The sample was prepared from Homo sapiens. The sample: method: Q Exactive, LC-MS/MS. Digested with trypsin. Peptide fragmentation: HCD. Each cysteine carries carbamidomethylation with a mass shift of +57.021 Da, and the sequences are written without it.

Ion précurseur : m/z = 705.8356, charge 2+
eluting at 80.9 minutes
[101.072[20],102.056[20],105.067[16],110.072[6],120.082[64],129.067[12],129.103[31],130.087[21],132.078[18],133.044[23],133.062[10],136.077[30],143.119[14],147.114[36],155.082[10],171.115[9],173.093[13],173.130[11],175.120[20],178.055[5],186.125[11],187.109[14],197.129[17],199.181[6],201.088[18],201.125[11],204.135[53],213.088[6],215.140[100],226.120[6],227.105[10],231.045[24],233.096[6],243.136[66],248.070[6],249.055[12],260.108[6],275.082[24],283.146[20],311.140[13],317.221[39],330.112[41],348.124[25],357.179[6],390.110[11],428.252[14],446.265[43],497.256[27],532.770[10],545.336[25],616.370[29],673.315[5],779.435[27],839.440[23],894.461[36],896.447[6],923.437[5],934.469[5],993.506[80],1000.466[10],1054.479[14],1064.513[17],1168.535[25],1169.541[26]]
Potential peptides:
* LENCN(deam)YAVELGK [possible, 50%]
* IENCN(deam)YAVELGK [possible, 50%]
The I/L forms fit the peaks equally well.
Measured neutral mass: 1409.657 Da
What each peak is, taking the likeliest candidate:
- y1, 147.114
- y2, 204.135
- y3, 317.221
- y4, 446.265
- y5, 545.336
- y6, 616.370
- y7, 779.435
- y8, 894.461
- y10, 1168.535
- b2, 243.136
- b3, 357.179
- y1-H2O, 129.103
- y1-NH3, 130.087
- y2-H2O, 186.125
- y2-NH3, 187.109
- y4-H2O, 428.252
- a2, 215.140
- int AV-CO, 143.119
- int AV, 171.115
- int NC, 275.082
- int NCN(deam), 390.110
- imm(E), 102.056
- imm(C(cam)), 133.044
- imm(Y), 136.077
- y10 M+1, 1169.541